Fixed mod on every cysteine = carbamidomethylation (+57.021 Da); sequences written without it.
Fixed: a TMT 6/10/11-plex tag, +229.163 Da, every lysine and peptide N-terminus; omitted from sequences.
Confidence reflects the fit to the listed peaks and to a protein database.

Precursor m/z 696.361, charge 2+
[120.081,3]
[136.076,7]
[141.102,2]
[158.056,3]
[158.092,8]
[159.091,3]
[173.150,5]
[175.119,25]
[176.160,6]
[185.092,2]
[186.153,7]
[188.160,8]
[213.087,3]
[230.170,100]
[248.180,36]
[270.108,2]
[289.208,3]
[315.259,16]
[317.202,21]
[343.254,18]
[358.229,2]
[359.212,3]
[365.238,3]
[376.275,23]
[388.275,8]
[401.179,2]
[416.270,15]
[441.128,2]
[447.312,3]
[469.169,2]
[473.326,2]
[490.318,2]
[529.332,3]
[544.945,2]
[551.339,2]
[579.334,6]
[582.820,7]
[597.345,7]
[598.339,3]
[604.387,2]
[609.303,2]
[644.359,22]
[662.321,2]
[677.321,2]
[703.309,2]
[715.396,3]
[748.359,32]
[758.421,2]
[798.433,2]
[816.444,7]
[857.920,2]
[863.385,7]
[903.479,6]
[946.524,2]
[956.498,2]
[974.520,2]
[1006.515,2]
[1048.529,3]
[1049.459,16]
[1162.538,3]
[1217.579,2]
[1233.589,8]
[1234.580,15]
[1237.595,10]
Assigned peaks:
mz,ion
175.119,y1 +R
677.321,y6
748.359,y7 +A
863.385,y8 +D
1049.459,y9 +W
343.254,b1 +L
529.332,b2 +W
644.359,b3 +D
715.396,b4 +A
816.444,b5 +T
903.479,b6 +S
974.520,b7 +A
158.092,y1-NH3
401.179,y3-NH3
798.433,b5-H2O
956.498,b7-H2O
315.259,a1
946.524,a7
159.091,Imm-W
230.170,cleaved tag
First choice: LWDATSANER
Confidence: 99%
PTMs: only the fixed ones; Elemental formula: C57[13C]4H95N16[15N]O20; Calculated mass: 1390.7044 Da; Backbone bonds with an ion: 8 of 9; Source protein: Apoptotic protease-activating factor 1 (APAF1, O14727); Position in protein: 769-778; Taxon: Homo sapiens; Residues the ladder does not order: N8-E9

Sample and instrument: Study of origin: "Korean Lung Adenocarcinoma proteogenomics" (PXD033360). The sample was obtained from Homo sapiens. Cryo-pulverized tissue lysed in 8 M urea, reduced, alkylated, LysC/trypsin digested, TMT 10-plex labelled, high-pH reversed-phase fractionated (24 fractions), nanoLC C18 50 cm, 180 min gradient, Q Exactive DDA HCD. Conditions of this sample: material: lung tissue; clinical group: never-smoker lung adenocarcinoma without EGFR or ALK alteration; extract: tryptic peptides, high-pH reversed-phase fraction, global proteome; fraction: 20. Cleavage enzyme: trypsin. Spectra were recorded on Q Exactive using HCD fragmentation.